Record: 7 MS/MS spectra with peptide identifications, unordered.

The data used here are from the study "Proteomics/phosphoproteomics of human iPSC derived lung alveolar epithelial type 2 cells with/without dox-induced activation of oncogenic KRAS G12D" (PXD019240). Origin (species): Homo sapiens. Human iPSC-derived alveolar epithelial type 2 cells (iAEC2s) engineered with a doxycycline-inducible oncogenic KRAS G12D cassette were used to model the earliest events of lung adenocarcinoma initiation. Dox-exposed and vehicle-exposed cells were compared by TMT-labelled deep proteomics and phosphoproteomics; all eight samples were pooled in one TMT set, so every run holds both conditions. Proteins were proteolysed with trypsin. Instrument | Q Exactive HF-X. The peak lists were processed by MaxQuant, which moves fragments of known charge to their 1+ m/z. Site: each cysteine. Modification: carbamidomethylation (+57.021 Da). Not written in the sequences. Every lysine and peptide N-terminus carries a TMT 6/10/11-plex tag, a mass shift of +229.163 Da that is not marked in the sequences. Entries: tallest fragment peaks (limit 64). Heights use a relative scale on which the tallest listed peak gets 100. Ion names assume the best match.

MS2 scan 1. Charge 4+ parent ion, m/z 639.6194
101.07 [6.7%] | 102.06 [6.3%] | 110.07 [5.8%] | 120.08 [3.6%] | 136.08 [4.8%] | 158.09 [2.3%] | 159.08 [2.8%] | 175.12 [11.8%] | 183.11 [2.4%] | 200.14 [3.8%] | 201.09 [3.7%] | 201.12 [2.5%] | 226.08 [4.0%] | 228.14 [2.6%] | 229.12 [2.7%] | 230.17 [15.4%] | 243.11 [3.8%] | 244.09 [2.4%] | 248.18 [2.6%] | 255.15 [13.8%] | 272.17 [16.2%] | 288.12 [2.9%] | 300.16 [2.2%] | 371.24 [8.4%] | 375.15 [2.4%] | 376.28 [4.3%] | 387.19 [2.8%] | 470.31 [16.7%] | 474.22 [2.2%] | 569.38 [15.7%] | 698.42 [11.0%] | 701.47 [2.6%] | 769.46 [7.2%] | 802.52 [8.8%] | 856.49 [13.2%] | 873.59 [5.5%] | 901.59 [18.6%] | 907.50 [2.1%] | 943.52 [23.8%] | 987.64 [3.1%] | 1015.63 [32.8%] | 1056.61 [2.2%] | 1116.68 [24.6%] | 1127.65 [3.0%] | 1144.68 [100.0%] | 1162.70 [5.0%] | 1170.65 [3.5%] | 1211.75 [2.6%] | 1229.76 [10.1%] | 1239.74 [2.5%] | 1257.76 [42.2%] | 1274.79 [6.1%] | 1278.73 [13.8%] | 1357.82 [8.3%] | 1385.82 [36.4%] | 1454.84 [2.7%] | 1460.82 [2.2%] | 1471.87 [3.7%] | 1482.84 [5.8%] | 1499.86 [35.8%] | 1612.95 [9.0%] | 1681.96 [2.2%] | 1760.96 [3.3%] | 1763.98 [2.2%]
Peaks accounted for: 175.12 [y1+] | 272.17 [y2+] | 371.24 [y3+] | 470.31 [y4+] | 569.38 [y5+] | 698.42 [y6+] | 769.46 [y7+] | 856.49 [y8+] | 943.52 [y9+] | 1056.61 [y10+] | 1170.65 [y11+] | 701.47 [b3+] | 802.52 [b4+] | 901.59 [b5+] | 1015.63 [b6+] | 1144.68 [b7+] | 1257.76 [b8+] | 1385.82 [b9+] | 1499.86 [b10+] | 1612.95 [b11+] | 158.09 [y1-NH3+] | 255.15 [y2-NH3+] | 1127.65 [b7-NH3+] | 1239.74 [b8-H2O+] | 1482.84 [b10-NH3+] | 1681.96 [b12-H2O+] | 873.59 [a5+] | 987.64 [a6+] | 1116.68 [a7+] | 1229.76 [a8+] | 1357.82 [a9+] | 1471.87 [a10+] | 159.08 [int. SA] | 183.11 [int. TV-H2O] | 200.14 [int. NL-CO] | 201.09 [int. AE] | 201.12 [int. TV] | 226.08 [int. NE-H2O] | 228.14 [int. NL] | 229.12 [int. EV] | 243.11 [int. QN] | 244.09 [int. NE] | 288.12 [int. SAE] | 300.16 [int. AEV] | 375.15 [int. SSAE] | 387.19 [int. SAEV] | 101.07 [Q immonium] | 102.06 [E immonium] | 230.17 [tag ion]
Top hit: GGKTVNELQNLSSAEVVVPR [high]
Protein's organism: Homo sapiens | Measured neutral mass: 2554.448 Da

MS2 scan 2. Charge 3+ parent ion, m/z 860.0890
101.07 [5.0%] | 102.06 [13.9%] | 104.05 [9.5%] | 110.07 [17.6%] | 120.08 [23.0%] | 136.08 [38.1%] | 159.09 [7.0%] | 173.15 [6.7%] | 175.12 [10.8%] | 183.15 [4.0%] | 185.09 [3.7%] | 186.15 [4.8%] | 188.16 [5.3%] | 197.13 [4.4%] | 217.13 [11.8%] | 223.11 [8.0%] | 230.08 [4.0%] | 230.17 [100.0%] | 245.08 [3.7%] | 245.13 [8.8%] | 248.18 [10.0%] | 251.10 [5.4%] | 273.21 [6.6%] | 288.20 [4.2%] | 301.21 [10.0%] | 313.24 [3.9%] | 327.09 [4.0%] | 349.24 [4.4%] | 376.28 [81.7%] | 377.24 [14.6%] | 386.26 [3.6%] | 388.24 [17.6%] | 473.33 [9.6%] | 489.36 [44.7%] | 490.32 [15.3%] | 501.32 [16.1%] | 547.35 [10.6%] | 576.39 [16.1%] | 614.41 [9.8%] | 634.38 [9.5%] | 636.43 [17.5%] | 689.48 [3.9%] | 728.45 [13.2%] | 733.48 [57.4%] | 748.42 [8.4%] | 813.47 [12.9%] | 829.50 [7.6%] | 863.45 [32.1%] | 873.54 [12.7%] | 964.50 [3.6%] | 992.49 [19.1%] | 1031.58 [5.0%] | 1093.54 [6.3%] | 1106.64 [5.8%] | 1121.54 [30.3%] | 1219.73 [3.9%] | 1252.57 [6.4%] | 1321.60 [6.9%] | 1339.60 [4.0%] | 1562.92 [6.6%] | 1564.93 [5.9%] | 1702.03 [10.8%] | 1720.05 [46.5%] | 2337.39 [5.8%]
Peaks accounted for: 376.28 [y1+] | 489.36 [y2+] | 636.43 [y3+] | 733.48 [y4+] | 377.24 [b1+] | 490.32 [b2+] | 547.35 [b3+] | 634.38 [b4+] | 748.42 [b5+] | 863.45 [b6+] | 992.49 [b7+] | 1121.54 [b8+] | 1252.57 [b9+] | 1339.60 [b10+] | 1321.60 [b10-H2O+] | 349.24 [a1+] | 964.50 [a7+] | 1093.54 [a8+] | 217.13 [int. PF-CO] | 223.11 [int. SY-CO] | 230.08 [int. ND] | 245.08 [int. DE] | 245.13 [int. PF] | 251.10 [int. SY] | 102.06 [E immonium] | 104.05 [M immonium] | 120.08 [F immonium] | 136.08 [Y immonium] | 230.17 [tag ion]
Top hit: FLGSNDEEMSYDNNPFIK [high]
Protein's organism: Homo sapiens | Measured neutral mass: 2577.245 Da

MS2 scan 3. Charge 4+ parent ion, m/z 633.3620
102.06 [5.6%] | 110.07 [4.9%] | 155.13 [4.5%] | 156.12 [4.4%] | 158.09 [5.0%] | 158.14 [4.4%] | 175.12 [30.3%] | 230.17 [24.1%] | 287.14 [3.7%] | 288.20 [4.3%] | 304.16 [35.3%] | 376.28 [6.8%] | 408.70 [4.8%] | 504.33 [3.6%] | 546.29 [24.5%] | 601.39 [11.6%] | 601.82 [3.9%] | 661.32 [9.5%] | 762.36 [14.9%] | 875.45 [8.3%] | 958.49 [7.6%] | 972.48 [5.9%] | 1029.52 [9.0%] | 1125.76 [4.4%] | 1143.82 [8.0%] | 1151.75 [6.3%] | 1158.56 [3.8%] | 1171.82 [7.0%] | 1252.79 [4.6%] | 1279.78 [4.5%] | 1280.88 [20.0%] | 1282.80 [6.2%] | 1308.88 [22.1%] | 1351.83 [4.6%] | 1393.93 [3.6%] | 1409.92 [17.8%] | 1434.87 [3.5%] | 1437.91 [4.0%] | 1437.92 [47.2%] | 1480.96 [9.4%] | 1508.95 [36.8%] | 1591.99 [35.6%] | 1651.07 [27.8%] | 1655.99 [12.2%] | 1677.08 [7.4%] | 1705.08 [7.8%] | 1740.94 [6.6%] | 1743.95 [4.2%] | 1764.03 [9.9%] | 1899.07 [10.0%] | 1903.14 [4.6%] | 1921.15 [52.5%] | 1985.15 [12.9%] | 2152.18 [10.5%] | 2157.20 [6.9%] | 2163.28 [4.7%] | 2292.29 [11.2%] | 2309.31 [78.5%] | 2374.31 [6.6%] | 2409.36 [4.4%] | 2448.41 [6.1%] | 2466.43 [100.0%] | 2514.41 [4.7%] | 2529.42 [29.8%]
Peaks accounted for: 175.12 [y1+] | 304.16 [y2+] | 546.29 [y4+] | 661.32 [y5+] | 762.36 [y6+] | 875.45 [y7+] | 1171.82 [b4+] | 1308.88 [b5+] | 1437.92 [b6+] | 1508.95 [b7+] | 1655.99 [b8+] | 1985.15 [b11+] | 158.09 [y1-NH3+] | 287.14 [y2-NH3+] | 958.49 [y8-CH4SO+] | 1029.52 [y9-CH4SO+] | 1158.56 [y10-CH4SO+] | 1591.99 [b8-CH4SO+] | 1705.08 [b9-CH4SO+] | 1921.15 [b11-CH4SO+] | 2163.28 [b13-CH4SO+] | 1143.82 [a4+] | 1280.88 [a5+] | 1409.92 [a6+] | 1480.96 [a7+] | 102.06 [E immonium] | 110.07 [H immonium] | 230.17 [tag ion]
Top hit: LKNKHEAM(ox)ITDLEER [high]
Protein's organism: Homo sapiens | Measured neutral mass: 2529.419 Da

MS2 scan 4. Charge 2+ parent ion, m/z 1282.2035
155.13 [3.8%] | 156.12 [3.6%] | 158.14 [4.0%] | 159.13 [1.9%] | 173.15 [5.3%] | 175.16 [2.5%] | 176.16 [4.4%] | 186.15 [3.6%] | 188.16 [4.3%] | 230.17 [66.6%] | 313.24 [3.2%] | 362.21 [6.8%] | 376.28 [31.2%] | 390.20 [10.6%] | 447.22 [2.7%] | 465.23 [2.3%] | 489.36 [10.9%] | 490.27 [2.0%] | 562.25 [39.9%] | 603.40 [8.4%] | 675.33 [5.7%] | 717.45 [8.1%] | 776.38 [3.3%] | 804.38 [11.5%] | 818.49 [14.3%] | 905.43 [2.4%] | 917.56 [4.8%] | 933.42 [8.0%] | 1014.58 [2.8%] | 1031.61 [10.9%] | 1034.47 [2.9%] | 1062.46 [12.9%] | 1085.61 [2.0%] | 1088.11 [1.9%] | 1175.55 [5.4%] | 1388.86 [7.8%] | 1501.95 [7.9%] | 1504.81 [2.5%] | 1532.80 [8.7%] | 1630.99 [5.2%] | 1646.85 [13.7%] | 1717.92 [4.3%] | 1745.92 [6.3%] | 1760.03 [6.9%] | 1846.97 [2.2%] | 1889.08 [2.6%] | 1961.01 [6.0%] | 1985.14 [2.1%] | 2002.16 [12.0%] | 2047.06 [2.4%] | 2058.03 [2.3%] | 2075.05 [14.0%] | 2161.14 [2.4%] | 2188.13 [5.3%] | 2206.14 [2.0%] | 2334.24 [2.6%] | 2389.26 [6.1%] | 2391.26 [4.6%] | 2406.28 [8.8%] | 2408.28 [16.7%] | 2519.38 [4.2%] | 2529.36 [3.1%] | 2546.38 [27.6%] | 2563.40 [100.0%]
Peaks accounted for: 376.28 [y1+] | 489.36 [y2+] | 603.40 [y3+] | 717.45 [y4+] | 818.49 [y5+] | 917.56 [y6+] | 1031.61 [y7+] | 1388.86 [y8+] | 1501.95 [y9+] | 1630.99 [y10+] | 1760.03 [y11+] | 1889.08 [y12+] | 2002.16 [y13+] | 390.20 [b1+] | 447.22 [b2+] | 562.25 [b3+] | 675.33 [b4+] | 804.38 [b5+] | 933.42 [b6+] | 1062.46 [b7+] | 1175.55 [b8+] | 1532.80 [b9+] | 1646.85 [b10+] | 1745.92 [b11+] | 1846.97 [b12+] | 1961.01 [b13+] | 2075.05 [b14+] | 2188.13 [b15+] | 1014.58 [y7-NH3+] | 1985.14 [y13-NH3+] | 2058.03 [b14-NH3+] | 362.21 [a1+] | 776.38 [a5+] | 905.43 [a6+] | 1034.47 [a7+] | 1504.81 [a9+] | 1717.92 [a11+] | 2047.06 [a14+] | 2563.40 [p+] | 230.17 [tag ion]
Top hit: CGDLEEELKNVTNNLK [high]
Protein's organism: Homo sapiens | Measured neutral mass: 2562.392 Da

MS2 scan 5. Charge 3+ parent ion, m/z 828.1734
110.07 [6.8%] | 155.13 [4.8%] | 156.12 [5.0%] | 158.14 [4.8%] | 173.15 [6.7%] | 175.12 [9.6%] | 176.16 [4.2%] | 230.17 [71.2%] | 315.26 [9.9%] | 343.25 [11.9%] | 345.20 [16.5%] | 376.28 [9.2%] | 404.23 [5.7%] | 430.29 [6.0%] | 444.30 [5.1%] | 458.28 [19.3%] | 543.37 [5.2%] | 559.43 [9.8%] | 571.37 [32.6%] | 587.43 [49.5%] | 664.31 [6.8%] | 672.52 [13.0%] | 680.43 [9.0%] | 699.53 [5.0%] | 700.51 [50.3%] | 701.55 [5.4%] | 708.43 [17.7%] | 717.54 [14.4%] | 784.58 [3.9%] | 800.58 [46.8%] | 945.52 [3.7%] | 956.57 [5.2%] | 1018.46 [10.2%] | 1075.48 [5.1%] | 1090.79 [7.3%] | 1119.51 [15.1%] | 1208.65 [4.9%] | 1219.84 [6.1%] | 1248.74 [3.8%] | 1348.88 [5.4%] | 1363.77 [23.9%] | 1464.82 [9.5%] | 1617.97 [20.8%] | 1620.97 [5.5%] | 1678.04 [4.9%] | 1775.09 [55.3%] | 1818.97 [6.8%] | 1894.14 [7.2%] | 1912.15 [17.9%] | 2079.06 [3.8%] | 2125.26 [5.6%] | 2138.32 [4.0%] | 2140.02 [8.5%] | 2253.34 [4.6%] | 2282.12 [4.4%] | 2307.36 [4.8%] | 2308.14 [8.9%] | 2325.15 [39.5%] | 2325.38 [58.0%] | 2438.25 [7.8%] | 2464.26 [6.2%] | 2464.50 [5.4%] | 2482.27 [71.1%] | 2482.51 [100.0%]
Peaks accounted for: 376.28 [y1+] | 1090.79 [y3+] | 1219.84 [y4+] | 1348.88 [y5+] | 1678.04 [y8+] | 1775.09 [y9+] | 1912.15 [y10+] | 956.57 [y10++] | 2138.32 [y12+] | 345.20 [b1+] | 458.28 [b2+] | 571.37 [b3+] | 708.43 [b4+] | 1894.14 [y10-H2O+] | 430.29 [a2+] | 543.37 [a3+] | 680.43 [a4+] | 2482.51 [p+] | 110.07 [H immonium] | 230.17 [tag ion]
Top hit: DLLHPSLEEEKKK [high]
Protein's organism: Homo sapiens | Measured neutral mass: 2481.498 Da

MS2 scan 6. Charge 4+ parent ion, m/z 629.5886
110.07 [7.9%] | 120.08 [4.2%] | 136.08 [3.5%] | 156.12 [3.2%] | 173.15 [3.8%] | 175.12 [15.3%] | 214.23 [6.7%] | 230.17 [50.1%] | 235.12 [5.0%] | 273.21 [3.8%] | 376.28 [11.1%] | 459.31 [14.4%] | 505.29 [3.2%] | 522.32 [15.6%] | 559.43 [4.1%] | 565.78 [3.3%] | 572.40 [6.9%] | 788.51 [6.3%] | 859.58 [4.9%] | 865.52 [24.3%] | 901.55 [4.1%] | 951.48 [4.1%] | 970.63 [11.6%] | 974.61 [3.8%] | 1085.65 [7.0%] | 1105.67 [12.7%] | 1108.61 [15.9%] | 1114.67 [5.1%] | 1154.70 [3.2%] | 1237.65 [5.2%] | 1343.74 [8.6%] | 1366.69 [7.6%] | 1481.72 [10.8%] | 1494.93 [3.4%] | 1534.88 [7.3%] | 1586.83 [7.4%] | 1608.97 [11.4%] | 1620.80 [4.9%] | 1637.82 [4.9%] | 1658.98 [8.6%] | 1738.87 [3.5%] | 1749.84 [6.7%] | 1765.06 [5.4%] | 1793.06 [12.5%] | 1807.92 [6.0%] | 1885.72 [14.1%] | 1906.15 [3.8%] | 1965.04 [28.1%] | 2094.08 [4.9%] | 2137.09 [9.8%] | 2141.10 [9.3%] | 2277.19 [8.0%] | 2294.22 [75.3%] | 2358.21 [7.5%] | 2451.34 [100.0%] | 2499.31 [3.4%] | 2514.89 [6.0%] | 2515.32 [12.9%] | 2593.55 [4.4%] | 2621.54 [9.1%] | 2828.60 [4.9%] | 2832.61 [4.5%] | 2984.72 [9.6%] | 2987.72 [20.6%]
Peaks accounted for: 376.28 [y1+] | 865.52 [b3+] | 1108.61 [b5+] | 1237.65 [b6+] | 1366.69 [b7+] | 1481.72 [b8+] | 1637.82 [b9+] | 459.31 [y2-CH4SO+] | 572.40 [y3-CH4SO+] | 970.63 [y6-CH4SO+] | 1085.65 [y7-CH4SO+] | 1343.74 [y9-CH4SO+] | 1586.83 [y11-CH4SO+] | 1620.80 [b9-NH3+] | 1749.84 [b10-NH3+] | 2515.32 [p+] | 136.08 [Y immonium] | 230.17 [tag ion]
Top hit: YKDQDEEDRELIM(ox)K [fairly high]
Protein's organism: Homo sapiens | Measured neutral mass: 2514.325 Da

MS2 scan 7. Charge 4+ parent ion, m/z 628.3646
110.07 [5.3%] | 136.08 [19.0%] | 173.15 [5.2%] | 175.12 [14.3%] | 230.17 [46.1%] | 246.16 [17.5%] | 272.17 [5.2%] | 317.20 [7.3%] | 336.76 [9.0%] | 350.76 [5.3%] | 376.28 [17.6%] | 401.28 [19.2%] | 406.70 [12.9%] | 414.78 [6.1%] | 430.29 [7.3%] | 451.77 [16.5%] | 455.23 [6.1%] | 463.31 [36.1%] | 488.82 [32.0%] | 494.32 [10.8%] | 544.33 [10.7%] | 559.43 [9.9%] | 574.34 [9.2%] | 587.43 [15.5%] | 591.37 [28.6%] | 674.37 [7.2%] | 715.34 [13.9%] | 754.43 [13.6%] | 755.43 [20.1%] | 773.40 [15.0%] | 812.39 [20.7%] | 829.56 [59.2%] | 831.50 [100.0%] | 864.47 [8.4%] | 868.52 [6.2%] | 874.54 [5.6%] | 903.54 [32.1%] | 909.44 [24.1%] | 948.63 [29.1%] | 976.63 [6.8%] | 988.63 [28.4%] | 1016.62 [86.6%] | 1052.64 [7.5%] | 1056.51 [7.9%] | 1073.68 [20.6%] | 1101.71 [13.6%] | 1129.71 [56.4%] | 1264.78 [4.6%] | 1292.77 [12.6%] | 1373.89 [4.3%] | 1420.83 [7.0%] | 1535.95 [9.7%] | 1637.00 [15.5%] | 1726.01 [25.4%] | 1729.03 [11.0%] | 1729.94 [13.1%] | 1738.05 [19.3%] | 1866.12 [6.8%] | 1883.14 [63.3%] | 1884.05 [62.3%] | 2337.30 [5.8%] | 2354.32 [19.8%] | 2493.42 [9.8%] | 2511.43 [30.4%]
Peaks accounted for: 175.12 [y1+] | 272.17 [y2+] | 1535.95 [y8+] | 1637.00 [y9+] | 1738.05 [y10+] | 317.20 [b1+] | 430.29 [b2+] | 544.33 [b3+] | 773.40 [b5+] | 136.08 [Y immonium] | 230.17 [tag ion]
Top hit: SINNDTTYCIKKLPR [fairly high]
Protein's organism: Homo sapiens | Measured neutral mass: 2509.429 Da